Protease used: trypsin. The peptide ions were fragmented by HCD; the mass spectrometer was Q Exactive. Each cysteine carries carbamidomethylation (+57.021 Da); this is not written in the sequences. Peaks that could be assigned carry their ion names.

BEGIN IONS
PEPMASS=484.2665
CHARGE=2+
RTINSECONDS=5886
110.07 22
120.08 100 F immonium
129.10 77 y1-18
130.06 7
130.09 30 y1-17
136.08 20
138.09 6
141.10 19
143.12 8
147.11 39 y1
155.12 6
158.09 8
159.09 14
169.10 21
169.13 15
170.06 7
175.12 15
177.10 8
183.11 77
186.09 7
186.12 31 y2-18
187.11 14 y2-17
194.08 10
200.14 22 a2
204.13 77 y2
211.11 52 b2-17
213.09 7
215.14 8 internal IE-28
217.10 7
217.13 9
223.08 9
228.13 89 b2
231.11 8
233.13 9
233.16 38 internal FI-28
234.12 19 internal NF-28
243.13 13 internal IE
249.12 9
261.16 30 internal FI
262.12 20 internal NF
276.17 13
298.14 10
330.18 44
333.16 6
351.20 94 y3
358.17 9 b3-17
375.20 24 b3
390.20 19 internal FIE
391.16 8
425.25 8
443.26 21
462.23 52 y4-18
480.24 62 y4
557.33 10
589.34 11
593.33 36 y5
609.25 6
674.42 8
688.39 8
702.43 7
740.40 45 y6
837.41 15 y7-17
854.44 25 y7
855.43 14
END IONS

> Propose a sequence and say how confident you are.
{"LNFIEFGK": "very strong"}

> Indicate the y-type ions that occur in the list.
y1, y2, y3, y4, y5, y6 and y7.

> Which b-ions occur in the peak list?
b2 and b3.

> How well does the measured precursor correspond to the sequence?
Calculated m/z: 484.2660; error: +1.0 ppm.

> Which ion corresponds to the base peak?
Peak m/z 120.08 -> F immonium: the immonium ion of phenylalanine.